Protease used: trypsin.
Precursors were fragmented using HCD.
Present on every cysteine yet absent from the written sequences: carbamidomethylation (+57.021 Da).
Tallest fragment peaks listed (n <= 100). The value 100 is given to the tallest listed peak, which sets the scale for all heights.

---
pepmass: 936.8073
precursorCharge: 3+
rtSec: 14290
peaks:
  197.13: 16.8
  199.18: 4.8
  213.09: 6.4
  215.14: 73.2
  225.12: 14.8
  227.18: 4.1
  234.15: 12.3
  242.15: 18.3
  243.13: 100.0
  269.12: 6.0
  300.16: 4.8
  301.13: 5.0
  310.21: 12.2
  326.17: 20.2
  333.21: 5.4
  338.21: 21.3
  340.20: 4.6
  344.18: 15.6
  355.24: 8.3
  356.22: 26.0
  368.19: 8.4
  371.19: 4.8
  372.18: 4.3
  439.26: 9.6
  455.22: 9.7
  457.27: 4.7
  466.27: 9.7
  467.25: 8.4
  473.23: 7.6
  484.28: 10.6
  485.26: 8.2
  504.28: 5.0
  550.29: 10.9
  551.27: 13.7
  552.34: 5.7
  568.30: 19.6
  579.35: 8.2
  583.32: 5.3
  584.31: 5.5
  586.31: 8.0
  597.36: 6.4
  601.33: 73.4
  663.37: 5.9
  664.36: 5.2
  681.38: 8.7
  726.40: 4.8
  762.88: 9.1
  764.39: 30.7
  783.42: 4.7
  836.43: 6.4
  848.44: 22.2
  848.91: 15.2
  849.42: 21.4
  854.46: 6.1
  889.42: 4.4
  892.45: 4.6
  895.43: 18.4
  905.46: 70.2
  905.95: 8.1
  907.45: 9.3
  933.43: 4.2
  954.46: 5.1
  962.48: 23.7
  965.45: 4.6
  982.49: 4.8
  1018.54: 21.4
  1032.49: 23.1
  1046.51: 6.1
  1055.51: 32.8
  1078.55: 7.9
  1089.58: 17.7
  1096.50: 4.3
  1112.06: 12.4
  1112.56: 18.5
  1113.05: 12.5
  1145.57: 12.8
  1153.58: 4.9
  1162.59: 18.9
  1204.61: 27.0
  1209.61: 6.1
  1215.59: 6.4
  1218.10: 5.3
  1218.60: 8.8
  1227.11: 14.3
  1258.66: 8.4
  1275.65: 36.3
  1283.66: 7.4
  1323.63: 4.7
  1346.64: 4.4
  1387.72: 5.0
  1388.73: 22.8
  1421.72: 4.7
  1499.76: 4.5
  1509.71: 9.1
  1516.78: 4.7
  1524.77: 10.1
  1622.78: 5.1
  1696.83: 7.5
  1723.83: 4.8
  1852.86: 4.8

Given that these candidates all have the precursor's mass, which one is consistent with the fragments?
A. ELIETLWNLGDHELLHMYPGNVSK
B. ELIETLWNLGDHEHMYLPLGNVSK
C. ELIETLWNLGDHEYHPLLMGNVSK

Best fit: A
Per candidate, the matched b and y ions number 26 for A, 21 for B and 21 for C.

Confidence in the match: 0.99
Labelled peaks: {"243.13": "b2", "601.33": "y6", "215.14": "a2", "905.46": "y16 2+", "1055.51": "y18 2+", "764.39": "y7", "356.22": "b3", "962.48": "y17 2+", "1032.49": "y9", "338.21": "b3-H2O", "326.17": "internal-IET-H2O", "568.30": "b5-H2O", "1162.59": "y20 2+", "1112.56": "y19 2+ isotope", "895.43": "y8", "344.18": "internal-IET", "848.91": "y15 2+", "225.12": "b2-H2O", "1227.11": "y21 2+", "1145.57": "y10", "1112.06": "y19 2+", "234.15": "y2", "1524.77": "y13", "762.88": "y13 2+", "1218.60": "y21-NH3 2+", "681.38": "b6-H2O", "1258.66": "y11", "368.19": "internal-PGNV", "467.25": "b4-H2O", "485.26": "b4", "586.31": "b5", "1696.83": "y15", "1283.66": "y22 2+", "1046.51": "y18-H2O 2+", "269.12": "internal-PGN", "584.31": "y6-NH3", "333.21": "y3", "583.32": "y6-H2O", "1218.10": "y21-H2O 2+", "1622.78": "y14-NH3", "1387.72": "y12", "301.13": "internal-WN", "504.28": "y5", "1153.58": "y20-H2O 2+", "199.18": "internal-LI-CO", "982.49": "b8-NH3", "1421.72": "b12", "457.27": "a4", "227.18": "internal-LI"}